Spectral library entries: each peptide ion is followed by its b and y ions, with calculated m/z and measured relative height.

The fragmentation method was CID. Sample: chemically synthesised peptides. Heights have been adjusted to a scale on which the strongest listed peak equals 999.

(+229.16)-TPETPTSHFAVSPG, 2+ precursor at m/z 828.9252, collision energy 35
1397.726 (rel. int. 20) b_11
1326.632 (rel. int. 20) y_13
1227.621 (rel. int. 20) b_9
1080.552 (rel. int. 50) b_8
999.489 (rel. int. 10) y_10
943.493 (rel. int. 40) b_7
856.461 (rel. int. 20) b_6
801.389 (rel. int. 10) y_8
791.409 (rel. int. 30) b_13++
742.883 (rel. int. 839) b_12++
699.367 (rel. int. 999) b_11++
658.361 (rel. int. 30) b_4
649.833 (rel. int. 759) b_10++
615.293 (rel. int. 60) y_12++
614.314 (rel. int. 330) b_9++
577.298 (rel. int. 10) y_6
557.313 (rel. int. 30) b_3
540.780 (rel. int. 120) b_8++
331.218 (rel. int. 30) b_1

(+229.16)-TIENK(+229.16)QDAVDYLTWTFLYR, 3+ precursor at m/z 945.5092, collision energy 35
1735.927 (rel. int. 24) b_11
1547.789 (rel. int. 317) y_12
1476.752 (rel. int. 73) y_11
1377.684 (rel. int. 146) y_10
1330.704 (rel. int. 171) b_18++
1287.731 (rel. int. 24) b_7
1262.657 (rel. int. 414) y_9
1252.655 (rel. int. 97) y_18++
1249.173 (rel. int. 97) b_17++
1196.113 (rel. int. 49) y_17++
1131.591 (rel. int. 292) y_16++
1119.096 (rel. int. 49) b_15++
1099.594 (rel. int. 122) y_8
1074.570 (rel. int. 97) y_15++
1068.573 (rel. int. 24) b_14++
986.509 (rel. int. 146) y_7
975.533 (rel. int. 122) b_13++
925.009 (rel. int. 219) b_12++
895.941 (rel. int. 49) y_14++
885.462 (rel. int. 122) y_6
868.467 (rel. int. 171) b_11++
831.912 (rel. int. 24) y_13++
786.935 (rel. int. 634) b_10++
729.422 (rel. int. 171) b_9++
699.382 (rel. int. 171) y_5
687.387 (rel. int. 49) b_4
679.888 (rel. int. 244) b_8++
644.369 (rel. int. 999) b_7++
598.335 (rel. int. 49) y_4
586.856 (rel. int. 146) b_6++
573.345 (rel. int. 122) b_3
522.826 (rel. int. 73) b_5++
444.302 (rel. int. 49) b_2
331.218 (rel. int. 24) b_1

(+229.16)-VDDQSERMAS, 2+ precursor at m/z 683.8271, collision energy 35
1038.416 (rel. int. 160) y_9
923.389 (rel. int. 370) y_8
903.426 (rel. int. 190) b_6
808.362 (rel. int. 759) y_7
774.383 (rel. int. 110) b_5
687.351 (rel. int. 50) b_4
631.306 (rel. int. 480) b_9++
595.787 (rel. int. 210) b_8++
593.271 (rel. int. 20) y_5
559.292 (rel. int. 999) b_3
530.267 (rel. int. 400) b_7++
464.229 (rel. int. 160) y_4
462.198 (rel. int. 30) y_8++
444.266 (rel. int. 430) b_2
329.239 (rel. int. 80) b_1